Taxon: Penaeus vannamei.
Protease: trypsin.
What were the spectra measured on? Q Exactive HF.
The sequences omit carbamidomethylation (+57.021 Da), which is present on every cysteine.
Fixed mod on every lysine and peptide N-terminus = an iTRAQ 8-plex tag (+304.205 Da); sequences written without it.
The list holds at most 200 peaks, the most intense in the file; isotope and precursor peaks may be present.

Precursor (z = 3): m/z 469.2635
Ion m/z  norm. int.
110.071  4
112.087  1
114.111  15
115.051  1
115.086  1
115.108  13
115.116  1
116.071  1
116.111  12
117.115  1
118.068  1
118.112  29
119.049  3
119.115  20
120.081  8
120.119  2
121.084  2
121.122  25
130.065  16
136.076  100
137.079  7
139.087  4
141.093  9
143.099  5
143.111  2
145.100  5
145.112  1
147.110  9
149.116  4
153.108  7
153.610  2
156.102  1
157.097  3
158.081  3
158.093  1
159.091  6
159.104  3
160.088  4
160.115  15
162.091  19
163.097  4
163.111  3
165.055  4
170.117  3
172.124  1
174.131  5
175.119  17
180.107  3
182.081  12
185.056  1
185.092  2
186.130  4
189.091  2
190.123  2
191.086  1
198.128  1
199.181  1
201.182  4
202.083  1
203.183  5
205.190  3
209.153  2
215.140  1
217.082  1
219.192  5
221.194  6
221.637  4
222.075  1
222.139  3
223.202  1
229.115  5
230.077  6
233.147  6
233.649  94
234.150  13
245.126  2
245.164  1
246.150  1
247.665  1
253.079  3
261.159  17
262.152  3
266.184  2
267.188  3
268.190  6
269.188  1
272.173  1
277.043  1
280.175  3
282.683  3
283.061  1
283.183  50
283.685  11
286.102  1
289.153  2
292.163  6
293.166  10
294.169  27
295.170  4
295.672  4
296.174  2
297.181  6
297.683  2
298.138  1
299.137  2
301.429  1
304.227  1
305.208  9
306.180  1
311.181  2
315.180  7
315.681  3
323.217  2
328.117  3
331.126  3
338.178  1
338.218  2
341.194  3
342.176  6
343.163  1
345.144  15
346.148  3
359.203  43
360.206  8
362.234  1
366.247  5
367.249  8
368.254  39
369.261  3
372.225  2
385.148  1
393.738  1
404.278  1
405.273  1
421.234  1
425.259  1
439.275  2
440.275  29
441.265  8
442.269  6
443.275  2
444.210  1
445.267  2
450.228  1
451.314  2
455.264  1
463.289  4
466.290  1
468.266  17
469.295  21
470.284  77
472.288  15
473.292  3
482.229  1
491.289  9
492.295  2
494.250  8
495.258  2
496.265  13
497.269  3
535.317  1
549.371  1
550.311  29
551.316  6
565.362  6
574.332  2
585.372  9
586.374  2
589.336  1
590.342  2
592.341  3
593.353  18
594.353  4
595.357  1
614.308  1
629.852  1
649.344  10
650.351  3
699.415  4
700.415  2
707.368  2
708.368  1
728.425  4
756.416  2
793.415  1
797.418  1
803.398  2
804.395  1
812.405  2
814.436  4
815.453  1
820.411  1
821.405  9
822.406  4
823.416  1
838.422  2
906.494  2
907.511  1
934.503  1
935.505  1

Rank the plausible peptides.
#1 WTN(+0.98)NLLPSR - 98%

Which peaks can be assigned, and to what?
| m/z | ion |
|---|---|
| 359.203 | y3+ |
| 118.112 | reporter |
| 121.122 | reporter |
| 119.115 | reporter |
| 175.119 | y1+ |
| 472.288 | y4+ |
| 114.111 | reporter |
| 115.108 | reporter |
| 116.111 | reporter |
| 821.405 | b4+ |
| 491.289 | b1+ |
| 585.372 | y5+ |
| 360.206 | y3+ M+1 |
| 342.176 | y3-NH3+ |
| 159.091 | imm. W |
| 822.406 | b4+ M+1 |
| 699.415 | y6+ |
| 814.436 | y7+ |
| 262.152 | y2+ |
| 180.107 | y3++ |
| 473.292 | y4+ M+1 |
| 341.194 | y3-H2O+ |
| 592.341 | b2+ |
| 586.374 | y5+ M+1 |
| 700.415 | y6+ M+1 |
| 803.398 | b4-H2O+ |
| 707.368 | b3+ |
| 492.295 | b1+ M+1 |
| 574.332 | b2-H2O+ |
| 245.126 | y2-NH3+ |
| 120.119 | reporter |
| 906.494 | a5+ |
| 797.418 | y7-NH3+ |
| 804.395 | b4-H2O+ M+1 |
| 158.093 | y1-NH3+ |
| 115.116 | reporter |
| 708.368 | b3+ M+1 |
| 935.505 | b5+ M+1 |
| 455.264 | y4-NH3+ |
| 112.087 | imm. R-NH3 |
| 117.115 | reporter |
| 934.503 | b5+ |
| 823.416 | b4+ M+2 |
| 793.415 | a4+ |

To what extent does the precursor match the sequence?
The computed m/z is 469.2629; the error is therefore +1.3 ppm.

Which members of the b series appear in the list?
b1, b2, b3, b4 and b5.

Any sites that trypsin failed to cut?
No missed sites.